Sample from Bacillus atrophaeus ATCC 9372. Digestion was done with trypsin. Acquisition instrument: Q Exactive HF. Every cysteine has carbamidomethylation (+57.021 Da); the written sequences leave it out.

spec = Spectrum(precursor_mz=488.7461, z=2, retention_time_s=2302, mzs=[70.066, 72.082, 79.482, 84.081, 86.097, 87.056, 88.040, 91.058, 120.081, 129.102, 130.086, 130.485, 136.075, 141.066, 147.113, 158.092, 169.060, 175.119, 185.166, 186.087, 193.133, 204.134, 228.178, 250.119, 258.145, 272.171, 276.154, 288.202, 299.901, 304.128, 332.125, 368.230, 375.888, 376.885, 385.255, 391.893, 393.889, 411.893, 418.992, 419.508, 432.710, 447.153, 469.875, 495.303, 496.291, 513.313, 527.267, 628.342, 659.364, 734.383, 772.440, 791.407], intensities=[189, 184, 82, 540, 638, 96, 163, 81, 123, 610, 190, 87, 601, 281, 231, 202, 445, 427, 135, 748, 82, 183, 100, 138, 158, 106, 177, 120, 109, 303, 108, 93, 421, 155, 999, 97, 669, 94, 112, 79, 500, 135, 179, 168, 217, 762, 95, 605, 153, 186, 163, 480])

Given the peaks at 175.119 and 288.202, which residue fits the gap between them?
Observed 113.083, residue mass 113.084, matched to leucine or isoleucine (L/I).

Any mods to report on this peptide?
No modifications to list.

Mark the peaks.
175.119 y1 | 288.202 y2 | 385.255 y3 | 513.313 y4 | 628.342 y5 | 791.407 y6 | 186.087 b2 | 368.230 y3-NH3 | 495.303 y4-H2O | 496.291 y4-NH3 | 169.060 b2-NH3 | 332.125 b3-NH3 | 447.153 b4-NH3 | 158.092 a2 | 70.066 Imm-P | 86.097 Imm-L/I | 87.056 Imm-N | 88.040 Imm-D | 136.075 Imm-Y

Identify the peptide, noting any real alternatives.
ANYDQPLR - confident

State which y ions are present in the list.
y1, y2, y3, y4, y5 and y6.

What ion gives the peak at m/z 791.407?
The signal at m/z 791.407 corresponds to y6, namely the last 6 residues (YDQPLR), charge 1+.